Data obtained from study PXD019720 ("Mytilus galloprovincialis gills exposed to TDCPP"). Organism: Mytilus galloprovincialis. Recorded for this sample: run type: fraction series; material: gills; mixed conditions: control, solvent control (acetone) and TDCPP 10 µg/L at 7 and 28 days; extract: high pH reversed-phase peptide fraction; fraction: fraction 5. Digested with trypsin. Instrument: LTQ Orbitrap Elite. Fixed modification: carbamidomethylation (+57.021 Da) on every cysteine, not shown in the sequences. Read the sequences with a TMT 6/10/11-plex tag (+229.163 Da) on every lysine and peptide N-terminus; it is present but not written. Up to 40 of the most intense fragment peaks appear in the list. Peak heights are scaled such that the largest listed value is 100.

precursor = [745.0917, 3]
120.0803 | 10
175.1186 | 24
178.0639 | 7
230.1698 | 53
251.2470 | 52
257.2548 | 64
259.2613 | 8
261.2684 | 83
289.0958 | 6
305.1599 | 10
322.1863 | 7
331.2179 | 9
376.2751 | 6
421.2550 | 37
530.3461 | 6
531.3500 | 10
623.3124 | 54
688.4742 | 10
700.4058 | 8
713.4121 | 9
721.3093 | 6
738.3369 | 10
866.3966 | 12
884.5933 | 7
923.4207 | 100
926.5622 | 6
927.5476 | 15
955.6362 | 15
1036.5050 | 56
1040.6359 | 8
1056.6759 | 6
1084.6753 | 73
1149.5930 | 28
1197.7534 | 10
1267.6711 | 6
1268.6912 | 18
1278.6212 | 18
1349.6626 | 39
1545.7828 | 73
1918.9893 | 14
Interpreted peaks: 175.1186: y1 +R, 322.1863: y2 +F, 421.2550: y3 +V, 623.3124: y5 +SD, 738.3369: y6 +D, 866.3966: y7 +Q, 923.4207: y8 +G, 1036.5050: y9 +I, 1149.5930: y10 +I, 1278.6212: y11 +E, 1349.6626: y12 +A, 1545.7828: y14 +PV, 331.2179: b1 +T, 688.4742: b2 +K, 884.5933: b4 +PV, 955.6362: b5 +A, 1084.6753: b6 +E, 1197.7534: b7 +I, 305.1599: y2-NH3, 721.3093: y6-NH3, 1056.6759: a6, 120.0803: immonium F, 230.1698: whole tag
Top candidate: TKPVAEIIGQDSDVFR (prob. 0.99)
Modified residues: only the fixed ones; Backbone bonds with an ion: 13 of 15; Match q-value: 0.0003; Source protein: Cadherin domain-containing protein (MGAL_10B003461, A0A8B6BR21); Position in protein: 127-142; Species: Mytilus galloprovincialis; Precursor neutral mass: 2232.253 Da; Residues whose order the peaks leave open: P3-V4, S12-D13